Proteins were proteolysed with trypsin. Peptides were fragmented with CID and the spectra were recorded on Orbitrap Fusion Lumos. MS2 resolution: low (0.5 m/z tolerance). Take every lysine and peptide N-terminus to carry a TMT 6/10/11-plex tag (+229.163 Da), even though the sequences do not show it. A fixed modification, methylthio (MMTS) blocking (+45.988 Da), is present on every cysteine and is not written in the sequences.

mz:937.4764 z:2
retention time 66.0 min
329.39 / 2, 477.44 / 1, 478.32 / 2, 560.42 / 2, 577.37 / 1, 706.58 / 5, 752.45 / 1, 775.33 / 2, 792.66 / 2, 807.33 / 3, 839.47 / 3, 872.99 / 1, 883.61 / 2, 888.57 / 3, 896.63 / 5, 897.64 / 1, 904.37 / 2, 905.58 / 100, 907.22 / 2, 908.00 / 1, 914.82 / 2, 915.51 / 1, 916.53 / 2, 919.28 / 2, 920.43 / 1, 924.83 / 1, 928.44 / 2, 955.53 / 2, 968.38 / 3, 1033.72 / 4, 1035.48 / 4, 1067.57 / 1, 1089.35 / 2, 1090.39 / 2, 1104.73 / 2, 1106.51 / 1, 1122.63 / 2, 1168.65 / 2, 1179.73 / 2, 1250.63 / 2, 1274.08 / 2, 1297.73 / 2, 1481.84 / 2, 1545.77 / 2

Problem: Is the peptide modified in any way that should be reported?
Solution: Yes (oxidation on M11).

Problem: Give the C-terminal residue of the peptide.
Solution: K = lysine.

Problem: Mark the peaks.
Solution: {"y(6)": 839.47, "y(7)": 968.38, "y(9)": 1168.65, "y(12)": 1545.77, "b(4)": 706.58, "b(5)": 807.33, "b(7)": 1035.48, "b(10)": 1250.63, "b(6)-H2O": 888.57, "p-H2O 2+": 928.44}

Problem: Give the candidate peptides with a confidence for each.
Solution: {"VCVETVESGAM(ox)TK": "99%"}

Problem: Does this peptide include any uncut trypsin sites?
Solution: None were missed.

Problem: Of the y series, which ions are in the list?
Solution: y6, y7, y9 and y12.

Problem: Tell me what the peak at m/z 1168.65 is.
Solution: The peak at m/z 1168.65 is the ion y(9), which here means the last 9 residues (TVESGAMTK), charge 1+.

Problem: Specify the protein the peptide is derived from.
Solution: Isocitrate dehydrogenase [NADP], mitochondrial (IDH2, P48735), residues 401 to 413.